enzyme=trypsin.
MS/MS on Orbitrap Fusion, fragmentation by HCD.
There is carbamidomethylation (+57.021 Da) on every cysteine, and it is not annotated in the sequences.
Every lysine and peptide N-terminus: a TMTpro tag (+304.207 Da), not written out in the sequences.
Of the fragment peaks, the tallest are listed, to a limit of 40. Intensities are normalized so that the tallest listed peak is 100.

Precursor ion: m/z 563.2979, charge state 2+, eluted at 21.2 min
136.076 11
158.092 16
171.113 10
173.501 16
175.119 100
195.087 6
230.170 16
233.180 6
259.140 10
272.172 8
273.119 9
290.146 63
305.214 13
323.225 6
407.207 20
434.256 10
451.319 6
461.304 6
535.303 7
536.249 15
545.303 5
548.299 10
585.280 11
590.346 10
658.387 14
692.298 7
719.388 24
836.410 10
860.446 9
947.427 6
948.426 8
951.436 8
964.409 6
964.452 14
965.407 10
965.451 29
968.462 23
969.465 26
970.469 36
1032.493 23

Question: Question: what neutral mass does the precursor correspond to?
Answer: (m/z − 1.00728) × 2 = 1124.581 Da.

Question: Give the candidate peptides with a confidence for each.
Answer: {"GVEEMTR": "95%"}

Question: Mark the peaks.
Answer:
* 158.092 = y1-NH3
* 175.119 = y1
* 259.140 = y2-NH3
* 305.214 = cleaved tag
* 407.207 = y3
* 461.304 = b2
* 536.249 = y4
* 590.346 = b3
* 719.388 = b4